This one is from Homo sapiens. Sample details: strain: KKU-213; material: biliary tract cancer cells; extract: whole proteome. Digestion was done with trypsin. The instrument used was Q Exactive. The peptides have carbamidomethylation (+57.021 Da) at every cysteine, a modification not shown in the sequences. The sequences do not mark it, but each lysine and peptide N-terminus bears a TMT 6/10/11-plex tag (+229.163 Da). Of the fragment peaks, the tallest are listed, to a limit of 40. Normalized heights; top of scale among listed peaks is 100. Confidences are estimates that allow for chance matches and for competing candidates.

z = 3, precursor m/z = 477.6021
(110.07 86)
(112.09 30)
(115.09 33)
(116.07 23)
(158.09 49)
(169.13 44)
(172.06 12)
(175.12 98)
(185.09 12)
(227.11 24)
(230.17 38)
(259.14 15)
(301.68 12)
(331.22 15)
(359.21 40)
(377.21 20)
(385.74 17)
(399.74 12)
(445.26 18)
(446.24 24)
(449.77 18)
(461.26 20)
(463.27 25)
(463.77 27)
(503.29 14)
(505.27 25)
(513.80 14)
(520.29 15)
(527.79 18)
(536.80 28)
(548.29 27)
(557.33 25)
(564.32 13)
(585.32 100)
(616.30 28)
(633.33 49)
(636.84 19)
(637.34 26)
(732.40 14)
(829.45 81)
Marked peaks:
| m/z | ion |
|---|---|
| 585.32 | b3-NH3 |
| 175.12 | y1 |
| 829.45 | y7 |
| 633.33 | y5 |
| 158.09 | y1-NH3 |
| 359.21 | b1 |
| 230.17 | cleaved tag |
| 112.09 | imm(R-NH3) |
| 616.30 | y5-NH3 |
| 536.80 | y9++ |
| 463.77 | b6++ |
| 505.27 | y4 |
| 446.24 | b2 |
| 377.21 | y3 |
| 527.79 | b7++ |
| 259.14 | y2-NH3 |
| 331.22 | a1 |
| 732.40 | y6 |
| 301.68 | b3++ |
| 399.74 | b5++ |
Ranking:
1. ESRPVQQTTR	0.99
Chemical formula: C56[13C]4H104N19[15N]O20 | Calculated mass: 1429.7840 Da | Cleavages seen: 8 of 9 | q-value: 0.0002 | Protein match: E3 ubiquitin-protein ligase RNF6 (RNF6, Q9Y252) | Position in protein: 329-338 | Species: Homo sapiens